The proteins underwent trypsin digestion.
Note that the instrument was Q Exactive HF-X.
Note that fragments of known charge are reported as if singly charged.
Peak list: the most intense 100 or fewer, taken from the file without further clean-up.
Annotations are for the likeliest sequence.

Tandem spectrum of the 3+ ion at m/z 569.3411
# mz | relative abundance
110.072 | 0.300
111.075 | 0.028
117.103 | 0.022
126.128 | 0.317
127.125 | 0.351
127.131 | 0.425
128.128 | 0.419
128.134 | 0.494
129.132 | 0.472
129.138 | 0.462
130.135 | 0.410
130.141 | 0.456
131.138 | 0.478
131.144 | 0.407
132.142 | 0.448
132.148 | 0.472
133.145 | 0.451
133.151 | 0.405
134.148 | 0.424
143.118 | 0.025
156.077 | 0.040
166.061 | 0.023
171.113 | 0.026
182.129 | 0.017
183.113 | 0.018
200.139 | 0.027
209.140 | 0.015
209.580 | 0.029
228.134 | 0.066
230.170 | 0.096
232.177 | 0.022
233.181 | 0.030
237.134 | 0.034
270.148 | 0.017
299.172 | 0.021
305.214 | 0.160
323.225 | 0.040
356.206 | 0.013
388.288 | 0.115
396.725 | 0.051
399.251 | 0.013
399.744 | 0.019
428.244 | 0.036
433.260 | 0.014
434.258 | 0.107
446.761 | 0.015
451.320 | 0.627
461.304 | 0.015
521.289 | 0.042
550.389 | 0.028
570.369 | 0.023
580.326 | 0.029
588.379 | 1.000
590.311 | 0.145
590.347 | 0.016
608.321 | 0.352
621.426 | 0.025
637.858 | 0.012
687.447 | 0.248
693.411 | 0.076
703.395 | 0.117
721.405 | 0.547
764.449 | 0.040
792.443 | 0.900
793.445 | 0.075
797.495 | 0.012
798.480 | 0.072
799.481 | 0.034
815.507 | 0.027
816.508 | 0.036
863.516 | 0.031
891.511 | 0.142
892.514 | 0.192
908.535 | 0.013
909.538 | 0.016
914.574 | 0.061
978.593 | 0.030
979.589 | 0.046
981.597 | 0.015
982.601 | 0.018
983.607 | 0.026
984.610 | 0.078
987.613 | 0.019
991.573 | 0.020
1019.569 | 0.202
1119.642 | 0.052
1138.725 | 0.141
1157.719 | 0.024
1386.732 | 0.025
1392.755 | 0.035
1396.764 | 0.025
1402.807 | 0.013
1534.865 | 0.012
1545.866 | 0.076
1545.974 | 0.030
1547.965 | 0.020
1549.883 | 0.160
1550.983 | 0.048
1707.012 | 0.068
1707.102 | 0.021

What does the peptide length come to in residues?
The peptide is 10 residues long.

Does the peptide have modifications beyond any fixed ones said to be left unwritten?
Yes, as follows: a TMTpro tag on the N-terminus and a TMTpro tag on K10.

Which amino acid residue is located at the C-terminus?
Residue: lysine (K).

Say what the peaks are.
588.38 (y2); 792.44 (b5); 451.32 (y1); 721.41 (b4); 128.13 (reporter); 131.14 (reporter); 132.15 (reporter); 129.13 (reporter); 129.14 (reporter); 130.14 (reporter); 133.15 (reporter); 132.14 (reporter); 127.13 (reporter); 134.15 (reporter); 128.13 (reporter); 130.14 (reporter); 131.14 (reporter); 133.15 (reporter); 608.32 (b3); 127.13 (reporter); 126.13 (reporter); 110.07 (imm H); 687.45 (y3); 1019.57 (b7); 305.21 (tag ion); 590.31 (b3-H2O); 891.51 (b6); 703.40 (b4-H2O); 434.26 (b1); 693.41 (a4); 793.45 (b5 13C); 798.48 (y4-NH3); 228.13 (int VQ); 914.57 (y5); 521.29 (b2); 764.45 (a5); 237.13 (int VH); 799.48 (y4-NH3 13C); 863.52 (a6); 580.33 (a3); 111.08 (imm H 13C); 200.14 (int VQ-CO); 815.51 (y4); 171.11 (int AV); 143.12 (int AV-CO); 570.37 (y2-H2O); 299.17 (int AVQ); 991.57 (a7); 399.74 (y4-NH3^2); 209.14 (int VH-CO); 797.50 (y4-H2O)

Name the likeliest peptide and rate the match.
1. (+304.21)-ESSLAVQVHK(+304.21) [0.99]

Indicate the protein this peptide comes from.
Titin (TTN, A0A9F5I8Y1), residues 3910 to 3919.